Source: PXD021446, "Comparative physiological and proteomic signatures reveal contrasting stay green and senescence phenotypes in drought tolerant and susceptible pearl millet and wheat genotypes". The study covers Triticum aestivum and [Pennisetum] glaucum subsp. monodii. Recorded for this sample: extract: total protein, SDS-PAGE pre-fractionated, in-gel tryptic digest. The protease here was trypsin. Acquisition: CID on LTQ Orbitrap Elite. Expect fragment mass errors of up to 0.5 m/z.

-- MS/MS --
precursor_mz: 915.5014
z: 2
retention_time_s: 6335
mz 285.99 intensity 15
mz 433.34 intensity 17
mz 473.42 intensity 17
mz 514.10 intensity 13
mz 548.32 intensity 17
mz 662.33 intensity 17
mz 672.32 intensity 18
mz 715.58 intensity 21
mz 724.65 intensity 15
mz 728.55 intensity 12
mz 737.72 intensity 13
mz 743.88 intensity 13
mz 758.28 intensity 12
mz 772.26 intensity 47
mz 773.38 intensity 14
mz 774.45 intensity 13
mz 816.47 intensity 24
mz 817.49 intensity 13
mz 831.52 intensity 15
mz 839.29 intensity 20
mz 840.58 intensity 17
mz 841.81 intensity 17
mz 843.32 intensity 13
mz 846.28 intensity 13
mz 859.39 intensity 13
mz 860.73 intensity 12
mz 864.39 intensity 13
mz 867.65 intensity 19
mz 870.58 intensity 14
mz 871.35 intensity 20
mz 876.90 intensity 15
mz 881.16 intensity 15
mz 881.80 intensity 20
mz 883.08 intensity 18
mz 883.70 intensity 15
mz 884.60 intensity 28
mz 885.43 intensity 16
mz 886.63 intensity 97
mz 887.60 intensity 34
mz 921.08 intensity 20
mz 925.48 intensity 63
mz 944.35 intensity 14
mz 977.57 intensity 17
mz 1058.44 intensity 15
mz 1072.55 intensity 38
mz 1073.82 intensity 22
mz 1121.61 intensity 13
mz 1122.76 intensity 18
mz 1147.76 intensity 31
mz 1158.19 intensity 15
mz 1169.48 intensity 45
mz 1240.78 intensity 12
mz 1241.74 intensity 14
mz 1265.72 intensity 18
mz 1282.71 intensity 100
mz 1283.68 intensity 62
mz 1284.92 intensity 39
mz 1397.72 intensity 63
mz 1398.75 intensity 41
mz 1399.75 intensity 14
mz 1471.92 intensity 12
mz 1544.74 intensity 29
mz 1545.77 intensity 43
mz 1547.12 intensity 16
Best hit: [Carbamyl]-NKFDPLWNSLVLGGVK
Estimated probability: 20%
Could also be: NK[Carbamyl]FDPLWNSLVLGGVK, 15%; another sequence or form, 65%
The doubt is over which residue is modified.
Peak labels (best match):
mz,ion
1282.71,y12
886.63,y9
1397.72,y13
1283.68,y12 M+1
772.26,y8
1398.75,y13 M+1
1072.55,y10
887.60,y9 M+1
1544.74,y14
1265.72,y12-NH3
548.32,b4
1058.44,b8
285.99,b2
944.35,b7
773.38,y8 M+1
758.28,b6